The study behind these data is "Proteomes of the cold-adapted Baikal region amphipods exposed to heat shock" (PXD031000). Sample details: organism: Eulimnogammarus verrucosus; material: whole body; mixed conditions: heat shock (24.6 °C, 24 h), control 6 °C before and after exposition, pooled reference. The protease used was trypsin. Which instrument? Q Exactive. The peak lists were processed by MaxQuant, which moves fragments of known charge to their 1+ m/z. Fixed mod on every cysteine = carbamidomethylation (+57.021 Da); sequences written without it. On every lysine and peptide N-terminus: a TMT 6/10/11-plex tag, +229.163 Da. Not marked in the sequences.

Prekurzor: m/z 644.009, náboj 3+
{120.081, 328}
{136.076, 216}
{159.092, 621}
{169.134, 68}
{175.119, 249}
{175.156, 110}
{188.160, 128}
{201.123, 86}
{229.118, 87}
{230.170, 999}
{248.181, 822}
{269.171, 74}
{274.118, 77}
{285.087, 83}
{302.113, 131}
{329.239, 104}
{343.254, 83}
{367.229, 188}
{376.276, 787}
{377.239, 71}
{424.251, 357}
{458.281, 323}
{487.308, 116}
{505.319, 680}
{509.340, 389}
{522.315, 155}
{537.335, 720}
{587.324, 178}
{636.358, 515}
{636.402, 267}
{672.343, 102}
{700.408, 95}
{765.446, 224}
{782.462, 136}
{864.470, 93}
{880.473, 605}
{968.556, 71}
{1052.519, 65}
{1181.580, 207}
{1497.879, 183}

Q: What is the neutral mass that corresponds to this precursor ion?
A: 1929.005 Da, where the mass equals 3 times (m/z − 1.00728).

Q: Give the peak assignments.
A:
230.170: tag ion
376.276: y_1
537.335: b_3
505.319: y_2
159.092: immonium W
880.473: b_6
636.358: y_3
509.340: a_3
424.251: b_2
636.402: b_4
765.446: b_5
1181.580: b_8
367.229: b_1
302.113: int(DW)
487.308: y_2-H2O
864.470: y_5
229.118: int(VE)
201.123: int(VE-CO)
274.118: int(DW-CO)
269.171: b_3++

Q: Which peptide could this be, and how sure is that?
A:
  HGIVEDWDLMEK, 0.99

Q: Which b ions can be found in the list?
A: b1, b2, b3, b4, b5, b6 and b8.

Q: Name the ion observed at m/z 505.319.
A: The peak at m/z 505.319 belongs to y_2, i.e. the last 2 residues (EK), charge 1+.

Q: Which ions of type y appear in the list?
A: y1, y2, y3 and y5.